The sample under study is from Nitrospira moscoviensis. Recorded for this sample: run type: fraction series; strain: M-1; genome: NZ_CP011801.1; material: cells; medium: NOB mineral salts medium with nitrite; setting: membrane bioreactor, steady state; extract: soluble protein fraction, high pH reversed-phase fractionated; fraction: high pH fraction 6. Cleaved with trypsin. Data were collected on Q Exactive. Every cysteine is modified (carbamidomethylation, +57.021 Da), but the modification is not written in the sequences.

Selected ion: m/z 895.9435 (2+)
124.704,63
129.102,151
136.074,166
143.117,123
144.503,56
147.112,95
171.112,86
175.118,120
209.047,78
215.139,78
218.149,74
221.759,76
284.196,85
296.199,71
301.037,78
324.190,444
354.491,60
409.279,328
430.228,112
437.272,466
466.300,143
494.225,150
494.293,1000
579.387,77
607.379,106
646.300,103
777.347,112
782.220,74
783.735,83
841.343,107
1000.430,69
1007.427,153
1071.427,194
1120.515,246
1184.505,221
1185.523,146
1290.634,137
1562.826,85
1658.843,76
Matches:
1. [-17.0265]-QVLLGILTEMTDM[+15.9949]EAK (fairly high, 95%)
Formula: C77H131N17O27S2 | Monoisotopic mass: 1789.8842 Da | Intensity explained: 76% | Source protein: Uncharacterized protein (NITMOv2_1962, A0A0K2GBY4) | Position in protein: 98-113 | Precursor neutral mass: 1789.872 Da
Marked peaks:
mz,ion
129.10,y1-H2O
143.12,int LG-CO
147.11,y1
171.11,int LG
215.14,int LT
218.15,y2
284.20,int LLG
296.20,a3
324.19,b3
409.28,a4
430.23,y4-CH4SO
437.27,b4
466.30,a5
494.23,y4
494.29,b5
579.39,a6
607.38,b6
646.30,y6-CH4SO
841.34,y7
1007.43,y9-CH4SO
1071.43,y9
1120.52,y10-CH4SO
1184.51,y10